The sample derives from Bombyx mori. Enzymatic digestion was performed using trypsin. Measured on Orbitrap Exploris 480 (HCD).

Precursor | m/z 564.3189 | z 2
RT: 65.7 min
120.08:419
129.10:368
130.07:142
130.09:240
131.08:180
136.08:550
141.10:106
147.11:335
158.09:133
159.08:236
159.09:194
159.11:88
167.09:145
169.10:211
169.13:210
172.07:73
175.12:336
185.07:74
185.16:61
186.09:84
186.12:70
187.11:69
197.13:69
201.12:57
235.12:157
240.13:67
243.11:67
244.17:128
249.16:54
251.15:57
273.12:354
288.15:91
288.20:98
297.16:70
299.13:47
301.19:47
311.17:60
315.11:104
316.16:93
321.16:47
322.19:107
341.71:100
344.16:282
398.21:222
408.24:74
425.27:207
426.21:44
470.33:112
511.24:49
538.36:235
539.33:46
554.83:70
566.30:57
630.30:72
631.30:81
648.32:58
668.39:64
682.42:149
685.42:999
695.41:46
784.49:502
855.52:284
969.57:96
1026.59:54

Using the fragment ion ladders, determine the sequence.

From precursor m/z 564.3189 and charge 2+, the neutral mass comes to 1126.623 Da.

y series, read from the C-terminus, starting from water plus a proton (19.018):
y1 175.12: +156.10 = R
y2 288.20: +113.08 = L/I
y3 425.27: +137.07 = H
y5 685.42: +260.15 = a gap, perhaps F + L/I
y6 784.49: +99.07 = V
y7 855.52: +71.03 = A
y8 969.57: +114.05 = N
y9 1026.59: +57.02 = G
Spacing between the final y ion and MH+: 101.04 = T

b series from the N-terminal end, starting value H+ (1.007):
b2 159.08: +158.07 = a gap, perhaps A + S, or G + T
b3 273.12: +114.04 = N
b4 344.16: +71.04 = A

Sequence with mass gaps: TGNAV<gap 260.15>HLR. Any L could be I.

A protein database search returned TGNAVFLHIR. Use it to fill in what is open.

Gap 260.15 -> FL (260.152)
The peptide's calculated mass is 1126.625 Da.

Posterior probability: 99%
Fragment matches: 685.42 = y5, 784.49 = y6, 120.08 = Imm-F, 273.12 = b3, 175.12 = y1, 855.52 = y7, 344.16 = b4, 159.08 = b2, 425.27 = y3, 131.08 = a2, 158.09 = y1-NH3, 288.20 = y2, 969.57 = y8, 316.16 = a4, 186.09 = internal-NA, 408.24 = y3-NH3, 172.07 = internal-GN, 243.11 = internal-GNA, 668.39 = y5-NH3, 251.15 = internal-LH, 1026.59 = y9